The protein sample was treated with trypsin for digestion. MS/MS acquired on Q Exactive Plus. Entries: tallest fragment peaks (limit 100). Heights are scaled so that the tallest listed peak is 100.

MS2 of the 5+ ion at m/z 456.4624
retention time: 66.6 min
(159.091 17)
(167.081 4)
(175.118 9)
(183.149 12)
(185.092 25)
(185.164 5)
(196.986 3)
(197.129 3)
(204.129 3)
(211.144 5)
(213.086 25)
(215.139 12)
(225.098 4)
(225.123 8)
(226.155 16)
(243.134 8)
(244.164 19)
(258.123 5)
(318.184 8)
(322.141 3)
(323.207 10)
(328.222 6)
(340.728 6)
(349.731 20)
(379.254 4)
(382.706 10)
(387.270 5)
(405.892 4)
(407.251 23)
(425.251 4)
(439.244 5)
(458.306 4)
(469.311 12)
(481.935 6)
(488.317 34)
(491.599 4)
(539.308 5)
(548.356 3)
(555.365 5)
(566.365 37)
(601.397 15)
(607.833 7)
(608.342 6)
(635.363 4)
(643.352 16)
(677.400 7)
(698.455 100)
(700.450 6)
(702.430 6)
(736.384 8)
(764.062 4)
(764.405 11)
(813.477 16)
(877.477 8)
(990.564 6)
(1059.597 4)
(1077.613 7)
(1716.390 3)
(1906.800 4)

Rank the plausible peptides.
RLHIDEILSHAWLQPPKPK - confident

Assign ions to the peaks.
159.091 is imm(W) | 204.129 is b3(2+) | 226.155 is y2-H2O | 244.164 is y2 | 318.184 is b5(2+) | 323.207 is int. PPK | 379.254 is a3 | 382.706 is b6(2+) | 407.251 is b3 | 439.244 is b7(2+) | 469.311 is y4 | 539.308 is b9(2+) | 566.365 is y5 | 607.833 is b10(2+) | 635.363 is b5 | 643.352 is b11(2+) | 677.400 is y6-NH3 | 736.384 is b12(2+) | 764.405 is b6 | 877.477 is b7 | 990.564 is b8 | 1059.597 is b9-H2O | 1077.613 is b9